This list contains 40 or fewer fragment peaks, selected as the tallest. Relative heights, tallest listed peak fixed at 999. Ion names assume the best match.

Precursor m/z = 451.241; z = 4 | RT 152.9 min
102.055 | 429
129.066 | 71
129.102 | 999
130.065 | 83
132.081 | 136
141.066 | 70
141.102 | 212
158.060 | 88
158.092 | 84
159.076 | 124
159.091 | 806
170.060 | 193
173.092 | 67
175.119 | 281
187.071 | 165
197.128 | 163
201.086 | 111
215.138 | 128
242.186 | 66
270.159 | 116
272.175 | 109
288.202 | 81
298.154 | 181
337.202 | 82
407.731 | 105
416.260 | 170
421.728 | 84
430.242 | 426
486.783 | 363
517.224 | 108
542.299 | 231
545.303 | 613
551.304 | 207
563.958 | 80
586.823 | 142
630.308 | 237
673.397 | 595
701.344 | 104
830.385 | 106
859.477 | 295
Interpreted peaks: 175.119 -> y1 +R, 288.202 -> y2 +I, 416.260 -> y3 +Q, 545.303 -> y4 +E, 673.397 -> y5 +K, 337.202 -> y5 2+, 859.477 -> y6 +W, 430.242 -> y6 2+, 486.783 -> y7 2+ +I, 551.304 -> y8 2+ +E, 586.823 -> y9 2+ +A, 242.186 -> b2 +LK, 630.308 -> b6, 701.344 -> b7 +A, 830.385 -> b8 +E, 158.092 -> y1-NH3, 421.728 -> y6-NH3 2+, 542.299 -> y8-H2O 2+, 141.102 -> b3-H2O 2+, 159.076 -> internal GE-CO, 173.092 -> internal AE-CO, 187.071 -> internal GE, 201.086 -> internal AE, 102.055 -> E immonium, 159.091 -> W immonium
Leading candidate: LKGESDAEIWKEQIR, 0.98
PTMs: none; Intensity explained: 70%; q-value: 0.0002; Protein: Major antigen (Bma-lfi-1.2, A0A4E9EQ38); Protein's organism: Brugia malayi; Order taken from the database: L1-K2, G3-D6

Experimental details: The sample was obtained from Brugia malayi. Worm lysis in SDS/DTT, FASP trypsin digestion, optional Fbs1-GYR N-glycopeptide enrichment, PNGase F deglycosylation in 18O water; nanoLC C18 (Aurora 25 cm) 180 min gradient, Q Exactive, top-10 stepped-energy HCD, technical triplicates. The protease used was trypsin. The instrument used was Q Exactive.